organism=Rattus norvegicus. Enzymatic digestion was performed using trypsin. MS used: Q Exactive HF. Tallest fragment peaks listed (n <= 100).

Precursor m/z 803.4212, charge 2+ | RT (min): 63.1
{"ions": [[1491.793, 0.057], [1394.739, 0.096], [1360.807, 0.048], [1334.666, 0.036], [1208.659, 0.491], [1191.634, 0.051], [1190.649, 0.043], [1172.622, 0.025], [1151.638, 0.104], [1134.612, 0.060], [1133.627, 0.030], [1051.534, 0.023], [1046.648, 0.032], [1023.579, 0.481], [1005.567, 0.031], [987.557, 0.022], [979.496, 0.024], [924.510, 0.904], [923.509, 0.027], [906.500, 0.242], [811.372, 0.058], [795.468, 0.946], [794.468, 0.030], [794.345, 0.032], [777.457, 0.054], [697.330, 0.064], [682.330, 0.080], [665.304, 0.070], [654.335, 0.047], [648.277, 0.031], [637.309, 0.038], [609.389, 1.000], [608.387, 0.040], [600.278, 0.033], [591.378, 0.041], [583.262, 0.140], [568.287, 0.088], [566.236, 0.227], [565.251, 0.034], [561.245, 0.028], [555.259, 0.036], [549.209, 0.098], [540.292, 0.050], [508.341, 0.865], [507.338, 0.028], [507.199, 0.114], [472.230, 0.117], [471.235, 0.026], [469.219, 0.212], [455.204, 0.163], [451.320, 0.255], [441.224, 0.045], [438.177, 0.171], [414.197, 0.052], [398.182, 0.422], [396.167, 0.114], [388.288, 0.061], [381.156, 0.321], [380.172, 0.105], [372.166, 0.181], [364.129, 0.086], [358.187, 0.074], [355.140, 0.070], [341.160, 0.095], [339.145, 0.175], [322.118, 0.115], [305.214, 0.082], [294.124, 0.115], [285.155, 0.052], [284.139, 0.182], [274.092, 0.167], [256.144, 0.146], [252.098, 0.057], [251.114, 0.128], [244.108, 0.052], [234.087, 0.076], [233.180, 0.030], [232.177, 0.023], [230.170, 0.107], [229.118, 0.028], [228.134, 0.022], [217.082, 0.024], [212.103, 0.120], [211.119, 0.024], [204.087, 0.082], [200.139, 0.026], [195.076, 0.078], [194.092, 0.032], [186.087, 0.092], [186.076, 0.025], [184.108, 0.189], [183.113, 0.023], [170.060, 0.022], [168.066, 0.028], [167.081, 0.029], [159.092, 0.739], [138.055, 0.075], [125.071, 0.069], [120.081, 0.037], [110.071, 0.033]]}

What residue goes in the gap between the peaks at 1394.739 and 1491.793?
The distance between the peaks is 97.054, which fits the residue mass of proline (P), 97.053.

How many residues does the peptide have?
11 amino acid residues.

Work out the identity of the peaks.
- 451.32: y1
- 508.34: y2
- 609.39: y3
- 795.47: y4
- 924.51: y5
- 1023.58: y6
- 1151.64: y7
- 1208.66: y8
- 1394.74: y9
- 1491.79: y10
- 212.10: b2
- 398.18: b3
- 455.20: b4
- 583.26: b5
- 682.33: b6
- 811.37: b7
- 591.38: y3-H2O
- 777.46: y4-H2O
- 906.50: y5-H2O
- 1005.57: y6-H2O
- 1133.63: y7-H2O
- 1134.61: y7-NH3
- 1190.65: y8-H2O
- 1191.63: y8-NH3
- 194.09: b2-H2O
- 195.08: b2-NH3
- 380.17: b3-H2O
- 381.16: b3-NH3
- 438.18: b4-NH3
- 565.25: b5-H2O
- 566.24: b5-NH3
- 665.30: b6-NH3
- 794.35: b7-NH3
- 184.11: a2
- 654.34: a6
- 186.09: int(GQ)
- 200.14: int(QV-CO)
- 228.13: int(QV)
- 229.12: int(VE)
- 244.11: int(WG)
- 256.14: int(PW-CO)
- 284.14: int(PW)
- 285.16: int(GQV)
- 341.16: int(PWG)
- 372.17: int(WGQ)
- 414.20: int(GQVE)
- 469.22: int(PWGQ)
- 471.24: int(WGQV)
- 568.29: int(PWGQV)
- 697.33: int(PWGQVE)
- 159.09: immonium W
- 305.21: whole tag

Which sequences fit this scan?
NPWGQVEWTGK(+304.21) (prob. 99%)

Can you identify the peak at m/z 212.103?
The ion b2 accounts for m/z 212.103: the first 2 residues (NP), charge 1+.

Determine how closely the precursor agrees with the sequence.
The error is +0.4 ppm relative to the theoretical m/z of 803.4209.